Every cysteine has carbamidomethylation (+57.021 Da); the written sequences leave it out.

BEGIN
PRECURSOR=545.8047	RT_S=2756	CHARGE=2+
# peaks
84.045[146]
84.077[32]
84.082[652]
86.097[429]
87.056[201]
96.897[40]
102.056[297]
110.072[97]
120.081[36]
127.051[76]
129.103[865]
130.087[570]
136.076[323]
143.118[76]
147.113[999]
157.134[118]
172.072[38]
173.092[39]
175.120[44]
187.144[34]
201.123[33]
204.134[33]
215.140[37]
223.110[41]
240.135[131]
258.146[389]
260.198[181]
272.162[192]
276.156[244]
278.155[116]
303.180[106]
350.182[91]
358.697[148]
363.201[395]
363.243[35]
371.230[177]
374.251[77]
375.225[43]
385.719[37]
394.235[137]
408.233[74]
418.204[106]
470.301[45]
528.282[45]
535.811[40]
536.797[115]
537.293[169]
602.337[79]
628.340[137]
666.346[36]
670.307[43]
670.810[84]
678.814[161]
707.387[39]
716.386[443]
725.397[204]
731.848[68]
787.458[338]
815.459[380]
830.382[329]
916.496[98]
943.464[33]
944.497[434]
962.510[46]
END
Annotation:
mz,ion
84.045,E-H2O immonium
84.082,K-NH3 immonium
86.097,L/I immonium
87.056,N immonium
102.056,E immonium
120.081,F immonium
129.103,y(1)-H2O
130.087,y(1)-NH3
147.113,y(1)
157.134,a(2)
258.146,y(2)-H2O
276.156,y(2)
350.182,b(6)-NH3(2+)
358.697,b(6)(2+)
375.225,y(3)
408.233,b(7)(2+)
536.797,precursor-H2O(2+)
537.293,precursor-NH3(2+)
602.337,b(5)
716.386,b(6)
787.458,a(7)
815.459,b(7)
916.496,a(8)
944.497,b(8)
Hits:
1. ALRNFNVEK [90%]
Mass error: +1.6 ppm
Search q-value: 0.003
Protein's organism: Mus musculus
Precursor neutral mass: 1089.595 Da
Residues whose order the peaks leave open: A1-F5

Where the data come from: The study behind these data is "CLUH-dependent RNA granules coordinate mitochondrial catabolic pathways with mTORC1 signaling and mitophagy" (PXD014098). Species sampled: Mus musculus. Peptides were generated by digestion with trypsin. Acquired on Q Exactive with HCD.